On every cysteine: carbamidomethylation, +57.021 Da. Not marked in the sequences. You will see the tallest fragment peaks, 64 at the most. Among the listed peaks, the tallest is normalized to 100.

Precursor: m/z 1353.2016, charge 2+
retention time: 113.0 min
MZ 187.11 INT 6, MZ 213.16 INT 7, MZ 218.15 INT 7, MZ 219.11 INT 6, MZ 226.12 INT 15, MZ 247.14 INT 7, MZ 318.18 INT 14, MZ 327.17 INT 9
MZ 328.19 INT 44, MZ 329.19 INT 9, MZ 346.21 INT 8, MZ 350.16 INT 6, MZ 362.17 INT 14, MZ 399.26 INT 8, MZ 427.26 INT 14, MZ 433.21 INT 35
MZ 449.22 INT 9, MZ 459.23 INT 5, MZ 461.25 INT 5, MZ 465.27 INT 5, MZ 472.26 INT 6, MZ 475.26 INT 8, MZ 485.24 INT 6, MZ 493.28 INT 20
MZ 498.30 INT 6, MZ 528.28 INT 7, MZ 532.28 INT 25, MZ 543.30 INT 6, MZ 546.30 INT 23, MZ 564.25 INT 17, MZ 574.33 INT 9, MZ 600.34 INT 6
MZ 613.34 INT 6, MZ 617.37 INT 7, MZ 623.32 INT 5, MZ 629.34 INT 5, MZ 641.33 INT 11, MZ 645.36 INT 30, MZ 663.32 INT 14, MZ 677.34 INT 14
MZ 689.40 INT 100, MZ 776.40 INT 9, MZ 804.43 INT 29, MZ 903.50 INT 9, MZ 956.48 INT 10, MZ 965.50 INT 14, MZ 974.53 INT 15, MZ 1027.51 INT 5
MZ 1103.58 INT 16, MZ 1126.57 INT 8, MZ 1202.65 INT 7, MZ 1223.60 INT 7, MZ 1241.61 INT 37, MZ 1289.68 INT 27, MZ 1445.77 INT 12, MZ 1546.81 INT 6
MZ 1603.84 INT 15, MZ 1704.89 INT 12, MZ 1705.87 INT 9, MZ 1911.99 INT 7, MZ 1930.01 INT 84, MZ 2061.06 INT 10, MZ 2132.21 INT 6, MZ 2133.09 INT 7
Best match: VIDVFAMPQTGTGVSVEAVDPVFQAK (prob. 0.99)
Mods: none
Formula: C122H193N29O38S
Calculated monoisotopic mass: 2704.3782 Da
Precursor error: +3.9 ppm
Explained intensity: 75%
Backbone bonds with an ion: 20 of 25
Order taken from the database: V1-I2, P8-Q9, G13-V14, P21-V22, A25-K26
Assignments: 218.15 y2 +AK; 346.21 y3 +Q; 493.28 y4 +F; 689.40 y6 +PV; 804.43 y7 +D; 903.50 y8 +V; 974.53 y9 +A; 1103.58 y10 +E; 1202.65 y11 +V; 1289.68 y12 +S; 1445.77 y14 +GV; 1546.81 y15 +T; 1603.84 y16 +G; 1704.89 y17 +T; 1930.01 y19 +PQ; 965.50 y19 2+; 2061.06 y20 +M; 213.16 b2 +VI; 328.19 b3 +D; 427.26 b4 +V; 574.33 b5 +F; 645.36 b6 +A; 776.40 b7 +M; 329.19 y3-NH3; 1911.99 y19-H2O; 399.26 a4; 617.37 a6; 187.11 int. VS; 219.11 int. FA; 226.12 int. PQ; 247.14 int. VF; 318.18 int. VFA; 327.17 int. PQT; 350.16 int. FAM; 362.17 int. DVF; 433.21 int. DVFA; 449.22 int. VFAM; 459.23 int. DPVF; 472.26 int. PVFQ; 475.26 int. IDVF; 485.24 int. PQTGT; 543.30 int. PVFQA

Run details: The analysed material came from Bombyx mori. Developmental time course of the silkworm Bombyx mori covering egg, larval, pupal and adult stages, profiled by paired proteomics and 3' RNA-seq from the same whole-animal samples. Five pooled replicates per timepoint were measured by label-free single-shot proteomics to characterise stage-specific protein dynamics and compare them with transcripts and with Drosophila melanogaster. The digesting enzyme was trypsin. MS2 spectra: HCD, acquired on Orbitrap Exploris 480.